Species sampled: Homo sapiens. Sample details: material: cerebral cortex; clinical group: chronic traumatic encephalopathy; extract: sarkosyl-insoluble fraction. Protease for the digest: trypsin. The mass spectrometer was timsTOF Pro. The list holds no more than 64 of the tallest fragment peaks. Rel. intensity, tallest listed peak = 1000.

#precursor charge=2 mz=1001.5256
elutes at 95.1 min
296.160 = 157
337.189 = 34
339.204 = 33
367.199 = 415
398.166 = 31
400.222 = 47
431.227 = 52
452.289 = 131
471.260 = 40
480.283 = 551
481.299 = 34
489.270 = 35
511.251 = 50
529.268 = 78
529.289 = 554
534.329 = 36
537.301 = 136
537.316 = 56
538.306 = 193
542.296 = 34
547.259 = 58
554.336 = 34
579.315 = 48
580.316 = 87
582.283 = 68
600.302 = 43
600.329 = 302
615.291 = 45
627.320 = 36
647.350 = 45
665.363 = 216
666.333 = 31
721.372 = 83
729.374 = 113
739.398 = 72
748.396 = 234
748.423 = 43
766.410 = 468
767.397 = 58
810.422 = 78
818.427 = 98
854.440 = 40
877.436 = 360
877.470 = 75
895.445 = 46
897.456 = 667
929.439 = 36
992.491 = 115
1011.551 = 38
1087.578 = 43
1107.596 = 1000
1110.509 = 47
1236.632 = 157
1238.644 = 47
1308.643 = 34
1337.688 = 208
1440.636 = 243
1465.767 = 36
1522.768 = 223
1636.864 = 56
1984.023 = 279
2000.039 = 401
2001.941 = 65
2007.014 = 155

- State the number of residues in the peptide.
  It has 19 residues.

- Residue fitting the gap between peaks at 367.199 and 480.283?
  Delta = 113.084; match: leucine or isoleucine (L/I) (residue mass 113.084).

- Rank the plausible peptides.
  [-17.0265]-QLAALGQTEPLPAEAPWAR
Assignment confidence: very strong, 99%

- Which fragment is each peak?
  * 1107.596 = y10
* 897.456 = y8
* 529.289 = y4
* 480.283 = b5
* 766.410 = b8
* 367.199 = b4
* 877.436 = b9-H2O
* 600.329 = y5
* 748.396 = b8-H2O
* 1522.768 = y14
* 665.363 = b7
* 1337.688 = y12
* 296.160 = b3
* 1236.632 = y11
* 537.301 = b6
* 452.289 = a5
* 992.491 = b10
* 729.374 = y6
* 818.427 = y15++
* 579.315 = int PLPAEA
* 400.222 = int LGQT
* 895.445 = b9
* 647.350 = b7-H2O
* 1087.578 = b11-H2O
* 1465.767 = y13
* 339.204 = a4

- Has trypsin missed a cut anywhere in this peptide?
  Missed cleavages: none.

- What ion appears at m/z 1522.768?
  m/z: 1522.768 | Ion: y14 | Description: the last 14 residues (GQTEPLPAEAPWAR), charge 1+